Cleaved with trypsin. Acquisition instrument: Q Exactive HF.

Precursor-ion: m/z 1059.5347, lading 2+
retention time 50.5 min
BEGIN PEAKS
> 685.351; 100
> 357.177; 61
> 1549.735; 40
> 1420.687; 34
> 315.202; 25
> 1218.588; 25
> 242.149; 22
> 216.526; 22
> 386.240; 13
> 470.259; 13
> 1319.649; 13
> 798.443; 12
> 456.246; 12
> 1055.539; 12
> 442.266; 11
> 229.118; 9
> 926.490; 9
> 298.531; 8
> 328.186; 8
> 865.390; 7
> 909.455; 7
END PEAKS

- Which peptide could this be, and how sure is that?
  LQDLVETTYEQLPSDAPAK
Estimated probability: 99%

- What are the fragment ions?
  y7 685.351
b3 357.177
y14 1549.735
y13 1420.687
y3 315.202
y11 1218.588
b2 242.149
y4 386.240
b4 470.259
y12 1319.649
y8 798.443
internal QDLV 456.246
y10 1055.539
a4 442.266
internal DL 229.118
y9 926.490
internal DLV 328.186
y9-NH3 909.455

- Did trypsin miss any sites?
  No missed cleavages.

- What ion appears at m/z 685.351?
  m/z 685.351 is identified as y7, representing the last 7 residues (PSDAPAK), charge 1+.

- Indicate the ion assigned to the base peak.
  At m/z 685.351 the ion is y7, which denotes the last 7 residues (PSDAPAK), charge 1+.